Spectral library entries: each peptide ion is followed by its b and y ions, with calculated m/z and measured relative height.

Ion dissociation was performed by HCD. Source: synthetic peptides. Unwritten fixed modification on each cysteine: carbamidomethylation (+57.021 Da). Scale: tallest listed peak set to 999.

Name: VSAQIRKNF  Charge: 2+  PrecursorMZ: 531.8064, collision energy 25
* (963.537 120) (y(8))
* (876.505 300) (y(7))
* (805.468 150) (y(6))
* (783.484 160) (b(7))
* (677.409 190) (y(5))
* (655.389 80) (b(6))
* (564.325 150) (y(4))
* (482.272 999) (y(8)++)
* (449.267 539) (b(8)++)
* (438.756 569) (y(7)++)
* (403.238 90) (y(6)++)
* (280.129 100) (y(2))
* (187.108 140) (b(2))
* (166.086 50) (y(1))

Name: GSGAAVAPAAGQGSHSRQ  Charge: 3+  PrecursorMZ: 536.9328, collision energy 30
* (1166.566 10) (y(12))
* (1095.529 70) (y(11))
* (998.476 50) (y(10))
* (927.439 60) (y(9))
* (856.402 90) (y(8))
* (799.381 30) (y(7))
* (732.869 20) (y(16)++)
* (704.358 20) (y(15)++)
* (671.322 80) (y(6))
* (668.839 140) (y(14)++)
* (633.321 140) (y(13)++)
* (614.300 20) (y(5))
* (583.787 559) (y(12)++)
* (548.268 999) (y(11)++)
* (527.268 20) (y(4))
* (514.262 10) (b(7))
* (499.742 50) (y(10)++)
* (464.223 80) (y(9)++)
* (443.225 40) (b(6))
* (428.705 20) (y(8)++)
* (390.210 40) (y(3))
* (344.156 90) (b(5))
* (303.178 10) (y(2))
* (273.119 80) (b(4))
* (202.082 20) (b(3))
* (147.076 20) (y(1))
* (145.061 30) (b(2))

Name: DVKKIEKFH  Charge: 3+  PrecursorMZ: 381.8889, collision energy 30
* (801.462 200) (y(6))
* (673.367 270) (y(5))
* (560.283 180) (y(4))
* (465.282 999) (y(7)++)
* (431.240 180) (y(3))
* (401.235 200) (y(6)++)
* (303.145 250) (y(2))
* (215.103 60) (b(2))
* (156.077 659) (y(1))

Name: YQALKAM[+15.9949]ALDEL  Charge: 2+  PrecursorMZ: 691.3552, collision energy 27
* (1250.609 60) (b(11))
* (1218.640 10) (y(11))
* (1121.566 250) (b(10))
* (1090.581 519) (y(10))
* (1019.544 140) (y(9))
* (1006.539 220) (b(9))
* (906.460 130) (y(8))
* (893.455 150) (b(8))
* (822.418 90) (b(7))
* (778.365 30) (y(7))
* (707.328 20) (y(6))
* (675.382 60) (b(6))
* (625.808 140) (b(11)++)
* (604.345 30) (b(5))
* (561.287 290) (b(10)++)
* (560.293 40) (y(5))
* (503.773 50) (b(9)++)
* (489.255 20) (y(4))
* (476.250 120) (b(4))
* (447.231 90) (b(8)++)
* (411.713 10) (b(7)++)
* (376.171 120) (y(3))
* (363.166 420) (b(3))
* (292.129 999) (b(2))
* (261.145 100) (y(2))
* (132.102 100) (y(1))

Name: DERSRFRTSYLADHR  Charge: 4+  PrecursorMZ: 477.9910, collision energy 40
* (791.379 20) (b(6))
* (741.876 10) (b(12)++)
* (706.357 10) (b(11)++)
* (649.815 30) (b(10)++)
* (611.326 30) (y(5))
* (568.284 20) (b(9)++)
* (533.262 120) (b(13)+++)
* (498.242 140) (y(4))
* (494.920 110) (b(12)+++)
* (474.244 10) (b(7)++)
* (471.241 50) (b(11)+++)
* (433.546 40) (b(10)+++)
* (427.205 70) (y(3))
* (379.192 40) (b(9)+++)
* (322.659 20) (b(5)++)
* (316.498 10) (b(7)+++)
* (312.178 999) (y(2))
* (249.625 30) (y(4)++)
* (245.077 10) (b(2))
* (214.106 20) (y(3)++)
* (175.119 410) (y(1))
* (156.593 30) (y(2)++)

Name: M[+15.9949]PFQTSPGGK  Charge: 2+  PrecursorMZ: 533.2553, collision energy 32
* (918.468 300) (y(9))
* (821.415 559) (y(8))
* (708.302 30) (b(6))
* (674.347 589) (y(7))
* (621.270 20) (b(5))
* (546.288 759) (y(6))
* (520.222 60) (b(4))
* (459.738 569) (y(9)++)
* (445.241 350) (y(5))
* (392.164 200) (b(3))
* (358.208 999) (y(4))
* (337.677 10) (y(7)++)
* (261.156 120) (y(3))
* (245.095 270) (b(2))
* (204.134 130) (y(2))
* (147.113 140) (y(1))

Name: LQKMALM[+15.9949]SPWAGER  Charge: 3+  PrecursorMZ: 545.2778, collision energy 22
* (949.420 40) (y(8))
* (919.474 180) (b(8))
* (832.442 70) (b(7))
* (802.384 450) (y(7))
* (760.871 260) (y(13)++)
* (715.352 749) (y(6))
* (696.842 699) (y(12)++)
* (685.407 110) (b(6))
* (665.836 10) (b(12)++)
* (637.325 50) (b(11)++)
* (632.794 50) (y(11)++)
* (618.299 270) (y(5))
* (601.807 60) (b(10)++)
* (572.323 70) (b(5))
* (567.274 10) (y(10)++)
* (531.755 80) (y(9)++)
* (508.767 50) (b(9)++)
* (501.285 30) (b(4))
* (475.213 120) (y(8)++)
* (460.241 240) (b(8)++)
* (432.220 330) (y(4))
* (416.725 270) (b(7)++)
* (401.696 250) (y(7)++)
* (370.245 20) (b(3))
* (361.183 230) (y(3))
* (358.180 999) (y(6)++)
* (343.207 30) (b(6)++)
* (309.653 20) (y(5)++)
* (304.162 10) (y(2))
* (242.150 320) (b(2))
* (175.119 40) (y(1))

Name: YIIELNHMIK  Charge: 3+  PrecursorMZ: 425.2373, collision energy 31
* (997.550 110) (y(8))
* (884.466 999) (y(7))
* (755.423 839) (y(6))
* (642.339 360) (y(5))
* (555.821 30) (y(9)++)
* (528.296 260) (y(4))
* (499.279 460) (y(8)++)
* (442.737 240) (y(7)++)
* (391.237 160) (y(3))
* (378.215 140) (y(6)++)
* (321.673 20) (y(5)++)
* (277.155 240) (b(2))
* (260.197 140) (y(2))
* (147.113 460) (y(1))

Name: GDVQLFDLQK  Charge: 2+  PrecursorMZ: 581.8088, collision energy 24
* (1016.505 30) (b(9))
* (990.562 50) (y(8))
* (891.493 470) (y(7))
* (888.446 50) (b(8))
* (775.362 10) (b(7))
* (763.435 999) (y(6))
* (660.335 70) (b(6))
* (650.351 879) (y(5))
* (513.267 220) (b(5))
* (503.282 290) (y(4))
* (495.785 240) (y(8)++)
* (446.250 160) (y(7)++)
* (400.183 190) (b(4))
* (388.255 100) (y(3))
* (325.679 10) (y(5)++)
* (275.171 80) (y(2))
* (272.124 320) (b(3))
* (173.056 50) (b(2))
* (147.113 140) (y(1))

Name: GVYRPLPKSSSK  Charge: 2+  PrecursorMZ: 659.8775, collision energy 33
* (1085.610 280) (b(10))
* (999.595 170) (y(9))
* (998.578 270) (b(9))
* (911.546 849) (b(8))
* (843.493 400) (y(8))
* (686.398 999) (b(6))
* (633.357 559) (y(6))
* (586.825 110) (b(11)++)
* (573.314 230) (b(5))
* (476.262 430) (b(4))
* (408.209 569) (y(4))
* (321.177 490) (y(3))
* (234.145 360) (y(2))
* (147.113 240) (y(1))